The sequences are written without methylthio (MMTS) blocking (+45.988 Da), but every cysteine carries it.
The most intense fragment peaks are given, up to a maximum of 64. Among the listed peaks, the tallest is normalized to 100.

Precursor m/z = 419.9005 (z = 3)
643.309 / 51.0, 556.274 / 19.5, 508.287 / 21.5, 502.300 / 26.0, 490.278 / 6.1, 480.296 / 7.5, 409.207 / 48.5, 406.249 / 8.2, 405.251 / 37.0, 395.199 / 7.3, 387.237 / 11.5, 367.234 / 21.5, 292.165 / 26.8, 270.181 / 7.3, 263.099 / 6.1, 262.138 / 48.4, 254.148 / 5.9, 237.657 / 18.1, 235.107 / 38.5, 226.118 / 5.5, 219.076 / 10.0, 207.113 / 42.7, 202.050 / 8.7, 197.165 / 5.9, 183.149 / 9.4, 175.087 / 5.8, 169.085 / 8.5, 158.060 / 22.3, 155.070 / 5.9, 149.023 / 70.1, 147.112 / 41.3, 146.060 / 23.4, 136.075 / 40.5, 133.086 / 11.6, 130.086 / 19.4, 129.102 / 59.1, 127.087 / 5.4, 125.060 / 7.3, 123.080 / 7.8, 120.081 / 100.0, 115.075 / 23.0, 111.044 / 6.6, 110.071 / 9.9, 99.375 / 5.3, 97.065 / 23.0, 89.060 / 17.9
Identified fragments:
147.112 y1
262.138 y2
409.207 y3
556.274 y4
643.309 y5
292.165 b2
405.251 b3
502.300 b4
129.102 y1-H2O
130.086 y1-NH3
387.237 b3-H2O
207.113 SF-CO internal
235.107 SF internal
120.081 imm. F
136.075 imm. Y
Best hit: YKIPLSFFDK
Conf.: firm, 99%
Modifications: none | Molecular formula: C63H92N12O15 | Mass error: -0.7 ppm | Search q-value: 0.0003 | Protein's organism: Saccharomyces cerevisiae | Observed mass: 1256.680 Da

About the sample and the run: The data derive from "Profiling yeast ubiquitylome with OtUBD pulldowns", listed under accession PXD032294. Species: Saccharomyces cerevisiae. Recorded for this sample: material: whole cell lysate, affinity pulldown eluate; medium: YPD; time: mid-exponential phase. Digestion: trypsin. Source instrument: Q Exactive.